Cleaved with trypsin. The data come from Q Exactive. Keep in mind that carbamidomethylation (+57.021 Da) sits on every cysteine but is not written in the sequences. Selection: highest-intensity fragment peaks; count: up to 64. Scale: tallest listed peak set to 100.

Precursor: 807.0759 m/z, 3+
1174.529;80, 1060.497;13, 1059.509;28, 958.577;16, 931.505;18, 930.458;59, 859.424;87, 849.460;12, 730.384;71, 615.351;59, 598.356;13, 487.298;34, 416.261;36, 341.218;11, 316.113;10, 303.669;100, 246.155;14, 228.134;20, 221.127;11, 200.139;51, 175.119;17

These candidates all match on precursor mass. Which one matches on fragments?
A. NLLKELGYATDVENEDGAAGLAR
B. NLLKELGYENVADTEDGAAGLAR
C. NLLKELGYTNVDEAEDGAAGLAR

C - NLLKELGYTNVDEAEDGAAGLAR.

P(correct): 0.99
Peak labels: y1+ = 175.119 | a2+ = 200.139 | b2+ = 228.134 | y2+ = 246.155 | internal DEA = 316.113 | b3+ = 341.218 | y4+ = 416.261 | y5+ = 487.298 | b5+ = 598.356 | y7+ = 615.351 | y8+ = 730.384 | y9+ = 859.424 | y10+ = 930.458 | y11+ = 1059.509 | y12+ = 1174.529